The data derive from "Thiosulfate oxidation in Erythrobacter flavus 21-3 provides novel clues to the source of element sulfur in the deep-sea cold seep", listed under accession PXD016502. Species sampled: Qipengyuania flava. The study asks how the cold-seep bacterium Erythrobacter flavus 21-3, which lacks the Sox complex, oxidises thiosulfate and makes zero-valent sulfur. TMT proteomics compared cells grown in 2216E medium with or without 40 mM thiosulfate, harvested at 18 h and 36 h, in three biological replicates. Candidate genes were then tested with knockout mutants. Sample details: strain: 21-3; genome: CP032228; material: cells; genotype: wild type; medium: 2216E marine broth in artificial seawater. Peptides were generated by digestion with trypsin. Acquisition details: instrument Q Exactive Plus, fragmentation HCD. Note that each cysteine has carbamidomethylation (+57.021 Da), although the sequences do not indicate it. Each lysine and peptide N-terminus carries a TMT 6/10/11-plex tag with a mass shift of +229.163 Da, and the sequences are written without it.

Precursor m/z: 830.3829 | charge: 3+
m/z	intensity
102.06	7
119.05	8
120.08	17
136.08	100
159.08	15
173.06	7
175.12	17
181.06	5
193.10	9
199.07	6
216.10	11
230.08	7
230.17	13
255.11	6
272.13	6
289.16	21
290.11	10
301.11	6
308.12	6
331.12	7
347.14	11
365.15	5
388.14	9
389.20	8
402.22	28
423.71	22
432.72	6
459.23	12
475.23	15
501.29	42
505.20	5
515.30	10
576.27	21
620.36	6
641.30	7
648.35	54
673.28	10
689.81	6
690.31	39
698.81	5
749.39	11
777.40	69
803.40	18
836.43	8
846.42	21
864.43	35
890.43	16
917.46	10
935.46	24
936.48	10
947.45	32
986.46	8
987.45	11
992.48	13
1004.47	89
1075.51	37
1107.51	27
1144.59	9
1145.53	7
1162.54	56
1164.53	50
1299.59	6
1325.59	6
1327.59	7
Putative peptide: GDVFESAGDGYSAGGSLNTGENR [0.99]
Modifications: only the fixed ones | Molecular formula: C100[13C]4H158N29[15N]O41 | Precursor mass error: -1.5 ppm | Explained intensity: 85% | Backbone bonds with an ion: 20 of 22 | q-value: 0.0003
Annotated peaks: 102.06 imm(E), 120.08 imm(F), 136.08 imm(Y), 159.08 SA internal, 173.06 GD internal, 175.12 y1+, 216.10 NT internal, 230.08 GDG internal, 230.17 whole tag, 272.13 y2-NH3+, 289.16 y2+, 290.11 GYS-H2O internal, 301.11 GEN internal, 308.12 GYS internal, 331.12 SAGD internal, 402.22 b2+, 475.23 y4+, 501.29 b3+, 576.27 y5+, 620.36 a4+, 648.35 b4+, 673.28 y6-NH3+, 690.31 y6+, 777.40 b5+, 803.40 y7+, 836.43 a6+, 846.42 b6-H2O+, 864.43 b6+, 890.43 y8+, 917.46 b7-H2O+, 935.46 b7+, 947.45 y9+, 986.46 y10-H2O+, 987.45 y10-NH3+, 992.48 b8+, 1004.47 y10+, 1075.51 y11+, 1107.51 b9+, 1162.54 y12+, 1164.53 b10+, 1325.59 y13+, 1327.59 b11+